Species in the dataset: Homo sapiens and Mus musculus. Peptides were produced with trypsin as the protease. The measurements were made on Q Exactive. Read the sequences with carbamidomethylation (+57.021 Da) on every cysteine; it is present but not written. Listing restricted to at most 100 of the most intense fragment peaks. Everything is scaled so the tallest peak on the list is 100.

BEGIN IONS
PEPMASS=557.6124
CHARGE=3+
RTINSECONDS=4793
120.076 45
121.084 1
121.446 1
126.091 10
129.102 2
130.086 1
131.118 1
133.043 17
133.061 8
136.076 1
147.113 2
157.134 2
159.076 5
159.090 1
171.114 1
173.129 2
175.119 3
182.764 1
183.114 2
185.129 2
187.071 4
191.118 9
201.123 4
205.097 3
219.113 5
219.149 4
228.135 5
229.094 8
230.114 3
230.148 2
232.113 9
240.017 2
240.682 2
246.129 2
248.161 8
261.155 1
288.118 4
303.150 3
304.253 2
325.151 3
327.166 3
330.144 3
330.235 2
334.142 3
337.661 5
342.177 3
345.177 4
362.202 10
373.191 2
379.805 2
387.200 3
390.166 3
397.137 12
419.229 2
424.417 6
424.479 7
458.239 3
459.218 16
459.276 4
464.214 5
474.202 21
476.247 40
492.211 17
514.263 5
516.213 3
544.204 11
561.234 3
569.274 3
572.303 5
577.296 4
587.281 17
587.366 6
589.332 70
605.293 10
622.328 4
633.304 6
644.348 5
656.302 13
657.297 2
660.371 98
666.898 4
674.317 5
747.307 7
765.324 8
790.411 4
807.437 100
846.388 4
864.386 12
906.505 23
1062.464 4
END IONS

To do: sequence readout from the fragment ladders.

Given a precursor m/z of 557.6124 and a charge of 3+, the neutral mass equals 1669.815 Da.

The y ladder begins at 19.018 (water plus a proton) and is read from the C-terminus:
y1 147.113: +128.095 = K
y2 248.161: +101.048 = T
y3 362.202: +114.041 = N
y4 476.247: +114.045 = N
y5 589.332: +113.085 = L/I
y6 660.371: +71.039 = A
y7 807.437: +147.066 = F
y8 906.505: +99.068 = V
The last y ion falls 764.32 short of MH+, which corresponds to a gap, not read here

b series from the N-terminal end, starting value H+ (1.007):
b2 159.076: +158.069 = a gap, perhaps A + S, or G + T
b3 288.118: +129.042 = E
b5 492.211: +204.093 = a gap, perhaps F + G
b6 605.293: +113.082 = L/I
b7 765.324: +160.031 = C(+57.02)
b8 864.386: +99.062 = V

These singly charged ions give only part of the sequence: <gap 158.069>E<gap 204.093>LCVFALNNTK. Read L as L or I.

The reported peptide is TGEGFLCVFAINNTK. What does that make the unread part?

The gap of 158.069 is TG, calculated 158.069.
The gap of 204.093 is GF, calculated 204.090.
Its calculated mass is 1669.813 Da, and the precursor gives 1669.815.

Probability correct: 0.99
Peak labels: y(1)-H2O = 129.102, y(1)-NH3 = 130.086, C(cam) immonium = 133.043, y(1) = 147.113, int AI-CO = 157.134, b(2) = 159.076, int AI = 185.129, int GE = 187.071, int FA-CO = 191.118, int GF = 205.097, int FA = 219.113, int IN = 228.135, int NN = 229.094, y(4)-NH3++ = 230.114, y(2)-H2O = 230.148, y(2) = 248.161, b(3) = 288.118, int NNT = 330.144, int EGF = 334.142, int INN = 342.177, y(3)-NH3 = 345.177, y(3) = 362.202, int LCV = 373.191, y(4)-H2O = 458.239, y(4)-NH3 = 459.218, a(5) = 464.214, b(5)-H2O = 474.202, y(4) = 476.247, b(5) = 492.211, y(5)-NH3 = 572.303, a(6) = 577.296, b(6)-H2O = 587.281, y(5) = 589.332, b(6) = 605.293, y(6) = 660.371, b(7)-H2O = 747.307, b(7) = 765.324, y(7)-NH3 = 790.411, y(7) = 807.437, b(8)-H2O = 846.388, b(8) = 864.386, y(8) = 906.505